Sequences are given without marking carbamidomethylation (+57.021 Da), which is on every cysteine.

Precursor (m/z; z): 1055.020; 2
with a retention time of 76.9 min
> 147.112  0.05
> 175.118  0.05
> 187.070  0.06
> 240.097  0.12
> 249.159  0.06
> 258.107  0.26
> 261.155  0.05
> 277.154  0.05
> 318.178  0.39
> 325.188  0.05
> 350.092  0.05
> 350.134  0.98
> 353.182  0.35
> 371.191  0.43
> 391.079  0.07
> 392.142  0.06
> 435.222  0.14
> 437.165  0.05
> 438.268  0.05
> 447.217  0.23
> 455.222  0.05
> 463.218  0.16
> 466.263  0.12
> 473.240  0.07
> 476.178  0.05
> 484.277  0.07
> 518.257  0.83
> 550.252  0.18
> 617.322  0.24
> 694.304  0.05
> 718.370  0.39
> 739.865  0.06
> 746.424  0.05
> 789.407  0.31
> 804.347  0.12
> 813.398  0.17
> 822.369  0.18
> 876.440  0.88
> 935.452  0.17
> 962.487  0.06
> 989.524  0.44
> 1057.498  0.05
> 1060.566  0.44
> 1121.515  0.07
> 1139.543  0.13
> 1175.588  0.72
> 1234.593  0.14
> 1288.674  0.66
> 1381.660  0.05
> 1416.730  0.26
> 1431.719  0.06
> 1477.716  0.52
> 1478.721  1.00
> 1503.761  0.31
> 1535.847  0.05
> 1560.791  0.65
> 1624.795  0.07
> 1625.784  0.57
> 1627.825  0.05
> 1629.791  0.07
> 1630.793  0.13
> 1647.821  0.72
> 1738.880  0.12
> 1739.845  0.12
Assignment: EQLIFPEIDYDTIDQ(+0.98)IR (0.75) or anything else (0.25)
Precursor neutral mass: 2108.025 Da
Assignments: 175.118 (y(1)) | 746.424 (y(6)) | 1139.543 (y(9)) | 1381.660 (y(11)) | 1478.721 (y(12)) | 739.865 (y(12)(2+)) | 1625.784 (y(13)) | 813.398 (y(13)(2+)) | 1738.880 (y(14)) | 258.107 (b(2)) | 371.191 (b(3)) | 484.277 (b(4)) | 1121.515 (y(9)-H2O) | 1234.593 (y(10)-H2O) | 240.097 (b(2)-H2O) | 353.182 (b(3)-H2O) | 466.263 (b(4)-H2O) | 1560.791 (b(13)-NH3)

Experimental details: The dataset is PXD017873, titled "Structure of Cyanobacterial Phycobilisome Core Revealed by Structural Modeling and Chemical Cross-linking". Origin (species): Synechocystis sp. PCC 6803 substr. GT-S. Proteins were digested with trypsin. Acquisition instrument: Q Exactive HF.